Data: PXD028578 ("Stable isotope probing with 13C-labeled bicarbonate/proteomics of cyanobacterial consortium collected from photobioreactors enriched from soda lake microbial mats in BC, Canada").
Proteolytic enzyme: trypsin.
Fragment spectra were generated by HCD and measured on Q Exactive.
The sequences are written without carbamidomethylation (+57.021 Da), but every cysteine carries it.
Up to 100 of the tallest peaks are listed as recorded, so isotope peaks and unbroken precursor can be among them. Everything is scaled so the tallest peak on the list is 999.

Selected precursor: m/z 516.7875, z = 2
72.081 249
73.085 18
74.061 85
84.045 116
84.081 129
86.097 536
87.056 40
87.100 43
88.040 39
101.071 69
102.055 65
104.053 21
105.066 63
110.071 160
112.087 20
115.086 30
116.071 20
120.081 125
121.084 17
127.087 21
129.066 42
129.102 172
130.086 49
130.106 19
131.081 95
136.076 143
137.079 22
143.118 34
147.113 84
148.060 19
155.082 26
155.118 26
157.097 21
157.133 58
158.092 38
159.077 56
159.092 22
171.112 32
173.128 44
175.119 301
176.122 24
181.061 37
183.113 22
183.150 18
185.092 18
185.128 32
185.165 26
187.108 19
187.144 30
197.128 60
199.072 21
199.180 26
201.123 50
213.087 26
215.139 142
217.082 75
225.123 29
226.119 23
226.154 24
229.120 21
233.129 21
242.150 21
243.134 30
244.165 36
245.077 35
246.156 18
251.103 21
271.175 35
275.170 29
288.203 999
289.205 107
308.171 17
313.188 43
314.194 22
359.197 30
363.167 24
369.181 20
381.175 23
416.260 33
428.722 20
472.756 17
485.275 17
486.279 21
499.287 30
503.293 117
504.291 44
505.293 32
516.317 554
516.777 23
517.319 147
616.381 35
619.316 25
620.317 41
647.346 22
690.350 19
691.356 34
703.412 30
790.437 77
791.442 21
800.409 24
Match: ELSSLSGLAR
Estimated probability: 98%
Mods: none | Molecular formula: C43H77N13O16 | Monoisotopic mass: 1031.5611 Da | Precursor mass error: -0.7 ppm | Share of listed intensity explained: 25% | Bond coverage: 7 of 9
Fragment assignments:
84.045: imm E-H2O
86.097: imm L/I
87.100: imm L/I+i
102.055: a1
112.087: imm R-NH3
158.092: y1-NH3
175.119: y1
176.122: y1+i
215.139: a2
225.123: b2-H2O
242.150: internal GLA
243.134: b2
246.156: y2
416.260: y4
485.275: y5-H2O
503.293: y5
616.381: y6
703.412: y7
790.437: y8
791.442: y8+i